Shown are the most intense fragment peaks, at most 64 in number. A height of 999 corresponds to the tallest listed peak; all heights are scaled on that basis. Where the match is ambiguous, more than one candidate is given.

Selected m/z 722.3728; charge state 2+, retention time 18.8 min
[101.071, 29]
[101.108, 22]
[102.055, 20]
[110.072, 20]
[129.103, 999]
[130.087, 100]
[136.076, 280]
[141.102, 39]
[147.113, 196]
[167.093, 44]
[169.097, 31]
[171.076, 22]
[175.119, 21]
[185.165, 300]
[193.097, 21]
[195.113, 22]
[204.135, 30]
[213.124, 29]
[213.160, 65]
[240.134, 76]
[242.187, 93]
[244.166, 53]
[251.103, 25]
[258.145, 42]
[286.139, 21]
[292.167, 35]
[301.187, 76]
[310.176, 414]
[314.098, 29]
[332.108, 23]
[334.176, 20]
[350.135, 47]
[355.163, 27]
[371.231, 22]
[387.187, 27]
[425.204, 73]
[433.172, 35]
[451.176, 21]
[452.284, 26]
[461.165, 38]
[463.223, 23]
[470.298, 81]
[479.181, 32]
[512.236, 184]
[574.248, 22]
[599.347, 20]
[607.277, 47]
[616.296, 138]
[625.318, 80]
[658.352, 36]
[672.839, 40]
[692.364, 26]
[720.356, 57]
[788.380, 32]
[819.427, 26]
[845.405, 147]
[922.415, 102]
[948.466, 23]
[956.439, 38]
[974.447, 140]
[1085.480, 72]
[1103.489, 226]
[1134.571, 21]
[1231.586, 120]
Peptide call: VLKEEGYISDYK
Confidence: high
Mods: none | Elemental formula: C66H102N14O22 | Calculated mass: 1442.7293 Da | Mass error: +1.2 ppm | Bond coverage: 11 of 11 | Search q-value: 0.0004 | Source protein: Small ribosomal subunit protein uS8 (rpsH, A0A291INL2) | Location: 39-50 | Precursor neutral mass: 1442.731 Da | Residues the ladder does not order: none
Matched peaks: 147.11 (y1); 310.18 (y2); 425.20 (y3); 512.24 (y4); 625.32 (y5); 788.38 (y6); 845.41 (y7); 974.45 (y8); 1103.49 (y9); 1231.59 (y10); 616.30 (y10^2+); 672.84 (y11^2+); 213.16 (b2); 470.30 (b4); 599.35 (b5); 819.43 (b7); 1134.57 (b10); 129.10 (y1-H2O); 130.09 (y1-NH3); 292.17 (y2-H2O); 956.44 (y8-H2O); 1085.48 (y9-H2O); 452.28 (b4-H2O); 185.17 (a2); 240.13 (internal KE-H2O); 242.19 (internal LK); 258.15 (internal KE); 334.18 (internal GYI); 350.14 (internal EGY); 371.23 (internal LKE); 387.19 (internal KEE); 479.18 (internal EEGY); 101.11 (immonium K); 102.06 (immonium E); 136.08 (immonium Y)

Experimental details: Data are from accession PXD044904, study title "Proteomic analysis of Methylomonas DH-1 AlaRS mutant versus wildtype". The sample originates from Methylomonas sp. Conditions of this sample: strain: DH-1; material: cells; medium: nitrate mineral salts medium with 20% methane. Proteins were digested with trypsin. The instrument was Q Exactive Plus, and the fragmentation method was HCD.